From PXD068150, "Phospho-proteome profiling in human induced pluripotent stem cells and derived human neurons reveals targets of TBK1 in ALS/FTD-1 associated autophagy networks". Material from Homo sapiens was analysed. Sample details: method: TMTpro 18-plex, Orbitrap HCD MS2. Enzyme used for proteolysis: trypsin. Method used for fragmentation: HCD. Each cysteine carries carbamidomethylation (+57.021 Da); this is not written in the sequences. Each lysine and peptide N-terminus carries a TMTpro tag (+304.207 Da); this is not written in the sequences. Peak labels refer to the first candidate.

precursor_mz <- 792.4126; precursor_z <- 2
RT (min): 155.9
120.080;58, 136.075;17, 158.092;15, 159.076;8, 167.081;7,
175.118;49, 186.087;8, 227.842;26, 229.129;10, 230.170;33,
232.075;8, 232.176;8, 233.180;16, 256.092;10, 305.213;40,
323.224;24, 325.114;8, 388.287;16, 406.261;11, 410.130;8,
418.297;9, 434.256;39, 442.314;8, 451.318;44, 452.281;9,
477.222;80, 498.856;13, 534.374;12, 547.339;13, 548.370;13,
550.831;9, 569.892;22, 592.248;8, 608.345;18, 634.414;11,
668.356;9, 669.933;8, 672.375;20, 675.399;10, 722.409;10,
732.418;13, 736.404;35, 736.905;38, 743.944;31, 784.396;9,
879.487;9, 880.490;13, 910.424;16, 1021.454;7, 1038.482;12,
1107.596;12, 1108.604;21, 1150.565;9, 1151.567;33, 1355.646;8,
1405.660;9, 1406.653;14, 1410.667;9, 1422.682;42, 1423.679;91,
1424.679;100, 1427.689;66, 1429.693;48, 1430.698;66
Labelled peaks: 175.118 (y1 +R) | 477.222 (y4 +CAA) | 592.248 (y5 +D) | 1150.565 (y10) | 434.256 (b1 +E) | 547.339 (b2 +I) | 675.399 (b3 +Q) | 732.418 (b4 +G) | 879.487 (b5 +F) | 1107.596 (b7 +LD) | 158.092 (y1-NH3) | 229.129 (y2-NH3) | 406.261 (a1) | 120.080 (immonium F) | 305.213 (intact tag)
Candidates, best first:
1. EIQGFLDCAAR (confidence 99%)
Modified residues: only the fixed ones | Chemical formula: C62[13C]7H111N17[15N]2O21S | Theoretical neutral mass: 1582.8098 Da | Precursor mass error: +0.5 ppm | Intensity explained: 26% | Backbone bonds with an ion: 8 of 10 | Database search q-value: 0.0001 | Order not shown by the fragments: C8-A10